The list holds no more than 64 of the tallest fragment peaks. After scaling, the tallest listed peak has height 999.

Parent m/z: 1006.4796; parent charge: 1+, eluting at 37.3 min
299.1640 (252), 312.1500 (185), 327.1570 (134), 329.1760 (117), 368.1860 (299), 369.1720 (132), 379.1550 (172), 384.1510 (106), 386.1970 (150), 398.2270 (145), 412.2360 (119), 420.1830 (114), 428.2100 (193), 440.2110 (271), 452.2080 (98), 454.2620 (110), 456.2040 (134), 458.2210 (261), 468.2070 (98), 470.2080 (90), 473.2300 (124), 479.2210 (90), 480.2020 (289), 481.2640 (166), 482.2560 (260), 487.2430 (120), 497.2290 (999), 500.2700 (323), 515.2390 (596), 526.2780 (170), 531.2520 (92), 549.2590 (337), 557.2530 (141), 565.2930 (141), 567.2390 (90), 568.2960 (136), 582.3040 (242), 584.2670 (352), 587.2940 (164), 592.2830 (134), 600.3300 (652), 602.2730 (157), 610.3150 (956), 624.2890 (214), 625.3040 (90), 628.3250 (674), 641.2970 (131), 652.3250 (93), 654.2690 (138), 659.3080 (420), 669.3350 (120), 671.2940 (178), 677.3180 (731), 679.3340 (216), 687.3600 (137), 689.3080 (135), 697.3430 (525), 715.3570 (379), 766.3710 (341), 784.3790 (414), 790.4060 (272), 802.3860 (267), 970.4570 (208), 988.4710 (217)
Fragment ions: [(379.1550, "y3"), (549.2590, "y5"), (677.3180, "y6"), (790.4060, "y7"), (458.2210, "b4"), (515.2390, "b5"), (628.3250, "b6"), (715.3570, "b7"), (802.3860, "b8"), (531.2520, "y5-18"), (659.3080, "y6-18"), (440.2110, "b4-18"), (497.2290, "b5-18"), (610.3150, "b6-18"), (697.3430, "b7-18"), (784.3790, "b8-18"), (487.2430, "a5"), (600.3300, "a6"), (687.3600, "a7"), (988.4710, "p-18"), (299.1640, "int IQG"), (329.1760, "int SIQ"), (386.1970, "int SIQG")]
Proposed peptide: ESIQGLSSW
Probability: 99%
Formula: C44H67N11O16
Monoisotopic mass: 1005.4767 Da
Mass error: -4.4 ppm
Share of listed intensity explained: 57%
Backbone bonds with an ion: 7 of 8
Taxon: Homo sapiens
Residues the ladder does not order: E1-S2

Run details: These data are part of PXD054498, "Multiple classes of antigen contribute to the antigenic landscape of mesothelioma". Species sampled: Homo sapiens. Sample conditions: material: pleural effusion cells; clinical group: epithelioid malignant pleural mesothelioma; extract: HLA class I peptides (W6/32 immunoprecipitation). Keep in mind that nobody digested this sample with a protease before measuring it. Instrument of acquisition: Bruker Daltonics timsTOF series.